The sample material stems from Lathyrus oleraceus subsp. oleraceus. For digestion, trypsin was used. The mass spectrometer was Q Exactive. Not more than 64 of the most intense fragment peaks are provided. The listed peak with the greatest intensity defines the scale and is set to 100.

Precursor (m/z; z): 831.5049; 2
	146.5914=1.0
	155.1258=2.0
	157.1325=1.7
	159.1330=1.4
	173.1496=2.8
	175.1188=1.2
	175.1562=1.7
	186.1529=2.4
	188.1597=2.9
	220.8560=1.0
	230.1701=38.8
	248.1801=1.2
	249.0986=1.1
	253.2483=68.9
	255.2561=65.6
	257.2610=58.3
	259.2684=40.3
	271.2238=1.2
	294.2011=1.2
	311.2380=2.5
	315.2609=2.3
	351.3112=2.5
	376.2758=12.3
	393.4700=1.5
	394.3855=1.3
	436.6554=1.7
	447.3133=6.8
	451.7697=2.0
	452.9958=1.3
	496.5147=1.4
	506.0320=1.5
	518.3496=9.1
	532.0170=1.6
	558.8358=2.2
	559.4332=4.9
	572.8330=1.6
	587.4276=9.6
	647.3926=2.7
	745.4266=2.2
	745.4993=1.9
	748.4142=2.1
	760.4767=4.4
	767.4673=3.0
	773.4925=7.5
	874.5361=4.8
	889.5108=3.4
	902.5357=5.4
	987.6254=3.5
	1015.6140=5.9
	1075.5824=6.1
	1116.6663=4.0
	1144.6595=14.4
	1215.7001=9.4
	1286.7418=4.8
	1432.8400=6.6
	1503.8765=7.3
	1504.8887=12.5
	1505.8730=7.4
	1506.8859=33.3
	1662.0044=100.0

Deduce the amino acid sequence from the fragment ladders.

The precursor is at m/z 831.5049, its charge is 2+, and its neutral mass is 1660.995 Da.

The y ions, taken from the C-terminus, build up from water plus a proton (19.018):
y1 376.2758: +357.2580 = K(+229.16)
y2 447.3133: +71.0375 = A
y3 518.3496: +71.0363 = A
y4 647.3926: +129.0430 = E
y5 760.4767: +113.0841 = L/I
y6 889.5108: +129.0341 = E
y(n) 1075.5824: +186.0716 = maybe W, or A + D, or E + G; order not shown
The gap from the last y ion to the whole peptide (MH+) is 586.42, which corresponds to K(+229.16) with the terminal +229.16

b ladder as read from the N-terminus, with a proton (1.007) as the base:
b1 587.4276: +586.4203 = K(+229.16) with the terminal +229.16
b(n) 773.4925: +186.0649 = maybe W, or A + D, or E + G; order not shown
b(n) 902.5357: +129.0432 = E
b(n) 1015.6140: +113.0783 = L/I
b(n) 1144.6595: +129.0455 = E
b(n) 1215.7001: +71.0406 = A
b(n) 1286.7418: +71.0417 = A
From the last b ion to the whole peptide (MH+ - H2O): 357.25 = K(+229.16)

Together the steps give (+229.16)-K(+229.16)<186.0649>ELEAAK(+229.16), with each open stretch written as its mass. Read L as L or I.

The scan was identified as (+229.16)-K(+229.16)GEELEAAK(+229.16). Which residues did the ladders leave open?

- GE: calculated 186.064, observed 186.0649
Peptide mass: 1660.997 Da (calculated).

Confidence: very high, 99%
Ion assignments: 1662.0044 is precursor; 230.1701 is intact tag; 1144.6595 is b6; 376.2758 is y1; 587.4276 is b1; 1215.7001 is b7; 518.3496 is y3; 773.4925 is b3; 447.3133 is y2; 1075.5824 is y8; 1015.6140 is b5; 902.5357 is b4; 559.4332 is a1; 874.5361 is a4; 1286.7418 is b8; 760.4767 is y5; 1116.6663 is a6; 987.6254 is a5; 889.5108 is y6; 647.3926 is y4; 451.7697 is b4^2; 745.4993 is a3; 572.8330 is b6^2